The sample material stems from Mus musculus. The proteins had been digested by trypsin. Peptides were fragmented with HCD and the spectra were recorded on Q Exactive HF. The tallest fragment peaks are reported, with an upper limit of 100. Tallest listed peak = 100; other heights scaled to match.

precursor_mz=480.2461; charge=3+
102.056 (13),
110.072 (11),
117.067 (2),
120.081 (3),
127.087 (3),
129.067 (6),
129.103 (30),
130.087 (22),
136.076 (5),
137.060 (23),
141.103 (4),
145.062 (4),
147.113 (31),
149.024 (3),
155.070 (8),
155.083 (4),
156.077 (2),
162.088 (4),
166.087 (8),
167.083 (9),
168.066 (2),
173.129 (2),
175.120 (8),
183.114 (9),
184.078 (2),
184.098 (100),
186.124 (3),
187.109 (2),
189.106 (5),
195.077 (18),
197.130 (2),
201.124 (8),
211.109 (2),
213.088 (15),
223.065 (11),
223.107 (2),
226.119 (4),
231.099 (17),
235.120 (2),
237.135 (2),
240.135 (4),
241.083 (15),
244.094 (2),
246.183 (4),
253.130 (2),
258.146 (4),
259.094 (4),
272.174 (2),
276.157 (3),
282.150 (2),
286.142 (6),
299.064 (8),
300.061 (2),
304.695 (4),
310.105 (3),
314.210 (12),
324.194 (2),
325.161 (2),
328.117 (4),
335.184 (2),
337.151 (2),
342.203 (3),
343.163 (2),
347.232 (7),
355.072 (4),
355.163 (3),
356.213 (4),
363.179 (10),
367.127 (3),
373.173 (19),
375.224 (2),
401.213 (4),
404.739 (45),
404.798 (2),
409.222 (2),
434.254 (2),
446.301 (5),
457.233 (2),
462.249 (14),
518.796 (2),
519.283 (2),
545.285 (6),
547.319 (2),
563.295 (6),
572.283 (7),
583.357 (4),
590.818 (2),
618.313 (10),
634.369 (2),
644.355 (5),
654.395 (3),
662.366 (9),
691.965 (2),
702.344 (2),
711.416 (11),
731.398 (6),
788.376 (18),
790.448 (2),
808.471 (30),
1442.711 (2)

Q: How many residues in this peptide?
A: 13 residues.

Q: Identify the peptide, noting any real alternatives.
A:
- EESGK(+100.02)PGAHVTVK (confidence 99%)

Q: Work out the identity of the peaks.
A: {"y8^2+": 404.739, "y1": 147.113, "y1-18": 129.103, "y8": 808.471, "y1-17": 130.087, "internal-SGK(+100.02)": 373.173, "a2": 231.099, "b2-18": 241.083, "internal-PGAHV": 462.249, "a1": 102.056, "immonium H": 110.072, "y7": 711.416, "internal-PGAH": 363.179, "y3": 347.232, "internal-PGAHVT": 563.295, "y4": 446.301, "y5": 583.357, "b2": 259.094, "y2": 246.183, "y7^2+": 356.213, "b3-18": 328.117, "internal-PGA": 226.119, "internal-SGK(+100.02)-18": 355.163, "y6": 654.395, "y9^2+": 518.796, "y11^2+": 590.818, "internal-AHVT": 409.222}

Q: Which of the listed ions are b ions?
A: b2.

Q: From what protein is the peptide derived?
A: Heterogeneous nuclear ribonucleoproteins A2/B1 (Hnrnpa2b1, O88569), residues 100 to 112.

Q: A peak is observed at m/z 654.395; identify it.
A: For m/z 654.395, the assignment is y6: the last 6 residues (AHVTVK), charge 1+.

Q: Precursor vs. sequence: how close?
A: Calculated m/z 480.2439 implies an error of +4.5 ppm.